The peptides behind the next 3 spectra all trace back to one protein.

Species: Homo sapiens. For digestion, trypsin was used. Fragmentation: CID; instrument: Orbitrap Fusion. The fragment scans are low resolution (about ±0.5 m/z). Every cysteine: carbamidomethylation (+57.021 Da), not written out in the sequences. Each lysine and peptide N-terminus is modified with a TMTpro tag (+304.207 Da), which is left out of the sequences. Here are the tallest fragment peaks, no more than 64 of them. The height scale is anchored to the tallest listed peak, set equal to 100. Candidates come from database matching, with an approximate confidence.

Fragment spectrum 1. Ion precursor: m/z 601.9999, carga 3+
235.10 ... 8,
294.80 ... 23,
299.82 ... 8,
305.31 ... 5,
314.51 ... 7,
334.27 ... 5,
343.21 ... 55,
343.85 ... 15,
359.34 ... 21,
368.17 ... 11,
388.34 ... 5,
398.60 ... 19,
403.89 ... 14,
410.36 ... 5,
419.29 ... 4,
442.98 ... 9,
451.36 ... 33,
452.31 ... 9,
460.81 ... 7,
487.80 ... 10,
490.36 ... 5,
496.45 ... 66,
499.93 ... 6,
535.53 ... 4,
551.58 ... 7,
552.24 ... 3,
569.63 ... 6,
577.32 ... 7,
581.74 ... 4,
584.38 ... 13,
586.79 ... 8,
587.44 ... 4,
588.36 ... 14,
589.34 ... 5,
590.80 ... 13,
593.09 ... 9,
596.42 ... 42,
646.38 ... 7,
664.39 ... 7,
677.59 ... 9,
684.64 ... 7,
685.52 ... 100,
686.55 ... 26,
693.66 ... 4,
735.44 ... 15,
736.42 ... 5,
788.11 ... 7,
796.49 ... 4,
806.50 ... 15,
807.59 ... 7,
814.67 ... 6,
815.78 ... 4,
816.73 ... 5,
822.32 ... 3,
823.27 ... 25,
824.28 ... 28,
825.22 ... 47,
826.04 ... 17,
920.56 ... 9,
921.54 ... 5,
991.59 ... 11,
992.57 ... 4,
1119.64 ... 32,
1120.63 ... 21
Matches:
- NASSAANAQPHK, probability 0.99
Annotated peaks: 451.36 (y1), 588.36 (y2), 294.80 (y2 2+), 685.52 (y3), 343.21 (y3 2+), 442.98 (y5 2+), 499.93 (y6 2+), 535.53 (y7 2+), 693.66 (y11 2+), 419.29 (b1), 490.36 (b2), 577.32 (b3), 664.39 (b4), 735.44 (b5), 806.50 (b6), 403.89 (b6 2+), 920.56 (b7), 460.81 (b7 2+), 991.59 (b8), 496.45 (b8 2+), 1119.64 (b9), 677.59 (b11 2+), 796.49 (y4-NH3), 646.38 (b4-H2O), 596.42 (precursor-H2O 3+), 452.31 (y1 isotope), 589.34 (y2 isotope), 686.55 (y3 isotope), 736.42 (b5 isotope), 807.59 (b6 isotope), 921.54 (b7 isotope), 992.57 (b8 isotope), 1120.63 (b9 isotope)

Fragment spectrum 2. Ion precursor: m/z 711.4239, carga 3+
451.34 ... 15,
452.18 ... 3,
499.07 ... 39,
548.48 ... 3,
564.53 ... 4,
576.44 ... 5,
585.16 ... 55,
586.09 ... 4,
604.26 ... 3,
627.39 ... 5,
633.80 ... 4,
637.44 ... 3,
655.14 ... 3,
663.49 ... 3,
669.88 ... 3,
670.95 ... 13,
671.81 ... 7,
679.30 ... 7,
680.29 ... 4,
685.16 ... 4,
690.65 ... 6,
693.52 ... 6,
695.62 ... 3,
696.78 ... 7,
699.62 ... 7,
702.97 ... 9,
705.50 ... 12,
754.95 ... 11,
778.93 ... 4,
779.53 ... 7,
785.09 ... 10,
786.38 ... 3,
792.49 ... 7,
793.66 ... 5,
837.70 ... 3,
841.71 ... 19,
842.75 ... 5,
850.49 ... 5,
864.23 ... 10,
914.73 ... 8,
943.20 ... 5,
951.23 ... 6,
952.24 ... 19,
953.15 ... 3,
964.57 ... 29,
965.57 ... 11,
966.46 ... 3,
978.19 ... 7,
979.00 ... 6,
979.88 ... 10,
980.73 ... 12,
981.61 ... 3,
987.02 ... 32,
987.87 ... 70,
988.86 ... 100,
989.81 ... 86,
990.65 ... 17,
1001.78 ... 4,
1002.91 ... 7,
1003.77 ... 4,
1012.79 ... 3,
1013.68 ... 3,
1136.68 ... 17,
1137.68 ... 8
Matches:
- TGLSEGDGDKLK, probability 0.99
Annotated peaks: 451.34 (y1), 564.53 (y2), 499.07 (y3 2+), 585.16 (y5 2+), 670.95 (y7 2+), 864.23 (y11 2+), 576.44 (b3), 663.49 (b4), 792.49 (b5), 964.57 (b7), 1136.68 (b9), 785.09 (b10 2+), 841.71 (b11 2+), 979.88 (y3-NH3), 548.48 (a3), 705.50 (precursor-H2O 3+), 452.18 (y1 isotope), 793.66 (b5 isotope), 965.57 (b7 isotope), 1137.68 (b9 isotope)

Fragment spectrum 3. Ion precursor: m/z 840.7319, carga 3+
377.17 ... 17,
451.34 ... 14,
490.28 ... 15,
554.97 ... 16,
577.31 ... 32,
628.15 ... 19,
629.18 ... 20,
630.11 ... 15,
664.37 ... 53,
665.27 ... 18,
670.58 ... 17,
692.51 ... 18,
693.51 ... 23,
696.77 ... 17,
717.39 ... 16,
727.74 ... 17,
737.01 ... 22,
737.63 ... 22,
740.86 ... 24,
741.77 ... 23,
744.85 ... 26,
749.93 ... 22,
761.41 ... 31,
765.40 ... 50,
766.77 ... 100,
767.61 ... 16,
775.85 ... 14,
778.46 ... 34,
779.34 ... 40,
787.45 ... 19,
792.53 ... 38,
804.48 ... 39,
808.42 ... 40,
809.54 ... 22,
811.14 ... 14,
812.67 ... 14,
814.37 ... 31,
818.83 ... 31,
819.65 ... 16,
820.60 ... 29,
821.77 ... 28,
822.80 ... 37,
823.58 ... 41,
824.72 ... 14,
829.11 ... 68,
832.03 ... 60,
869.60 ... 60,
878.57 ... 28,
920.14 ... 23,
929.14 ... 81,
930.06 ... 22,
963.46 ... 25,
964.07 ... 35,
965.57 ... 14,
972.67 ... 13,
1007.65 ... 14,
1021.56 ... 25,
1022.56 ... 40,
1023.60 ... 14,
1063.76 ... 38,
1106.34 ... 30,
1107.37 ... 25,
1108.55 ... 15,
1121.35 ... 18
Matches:
- NSEGSELSCTEGSLTSSLDSR, probability 0.99
Annotated peaks: 377.17 (y3), 490.28 (y4), 577.31 (y5), 664.37 (y6), 765.40 (y7), 965.57 (y9), 1022.56 (y10), 692.51 (b4), 779.34 (b5), 1021.56 (b7), 749.93 (b11 2+), 778.46 (b12 2+), 929.14 (b15 2+), 972.67 (b16 2+), 761.41 (b5-H2O), 869.60 (b14-H2O 2+), 920.14 (b15-H2O 2+), 963.46 (b16-H2O 2+), 1063.76 (b18-H2O 2+), 878.57 (y8 or b14 2+), 665.27 (y6 isotope), 1023.60 (y10 isotope)

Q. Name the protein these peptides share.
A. Rho GTPase-activating protein 21 (ARHGAP21, Q5T5U3).